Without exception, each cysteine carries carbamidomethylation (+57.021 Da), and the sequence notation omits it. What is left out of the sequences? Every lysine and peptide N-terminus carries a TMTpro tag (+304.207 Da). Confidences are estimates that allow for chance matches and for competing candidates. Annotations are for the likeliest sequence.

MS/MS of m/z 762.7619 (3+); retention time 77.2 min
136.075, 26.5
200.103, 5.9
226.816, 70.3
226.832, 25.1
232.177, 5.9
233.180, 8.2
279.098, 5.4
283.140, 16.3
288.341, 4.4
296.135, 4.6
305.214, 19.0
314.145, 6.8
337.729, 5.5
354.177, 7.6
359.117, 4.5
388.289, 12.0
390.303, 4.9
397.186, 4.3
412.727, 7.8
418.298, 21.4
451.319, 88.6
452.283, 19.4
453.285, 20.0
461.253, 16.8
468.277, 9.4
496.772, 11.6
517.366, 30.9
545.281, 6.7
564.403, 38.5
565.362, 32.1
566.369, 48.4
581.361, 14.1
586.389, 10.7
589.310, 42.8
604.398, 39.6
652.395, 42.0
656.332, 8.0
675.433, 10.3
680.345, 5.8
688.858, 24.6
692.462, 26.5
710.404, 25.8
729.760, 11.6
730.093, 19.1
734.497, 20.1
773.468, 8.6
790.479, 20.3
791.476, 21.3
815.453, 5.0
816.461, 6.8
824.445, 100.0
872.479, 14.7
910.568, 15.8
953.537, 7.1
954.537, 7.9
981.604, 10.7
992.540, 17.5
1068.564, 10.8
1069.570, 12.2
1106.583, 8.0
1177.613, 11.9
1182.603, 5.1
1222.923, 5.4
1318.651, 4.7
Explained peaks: y1 +K 451.319 | y2 +L 564.403 | y3 +Q 692.462 | y5 +FA 910.568 | y6 +A 981.604 | b1 +Y 468.277 | b2 +L 581.361 | b3 +E 710.404 | b4 +N 824.445 | b6 +PA 992.540 | b7 +N 1106.583 | b8 +A 1177.613 | y3-NH3 675.433 | int(NPA) 283.140 | int(NAQ) 314.145 | int(PANA) 354.177 | Imm-Y 136.075 | whole tag 305.214
Leading candidate: YLENPANAQAFAQLK
Probability: 99%
Modified residues: only the fixed ones | Theoretical neutral mass: 2285.2665 Da | Precursor mass error: -1.2 ppm | Share of listed intensity explained: 38% | Bond coverage: 12 of 14 | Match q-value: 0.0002 | Order not fixed by the main ion series: P5-A6, F11-A12
Apparently also in the isolation window: LVSWYDNETGYSNK [z=3] - b2 517.366 | y2 565.362 | b3 604.398 | y3 652.395 | b4 790.479 | y4 815.453 | y5 872.479 | b5 953.537 | b6 1068.564 | b7 1182.603

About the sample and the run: The sample was digested using trypsin. Data acquired on Orbitrap Fusion Lumos.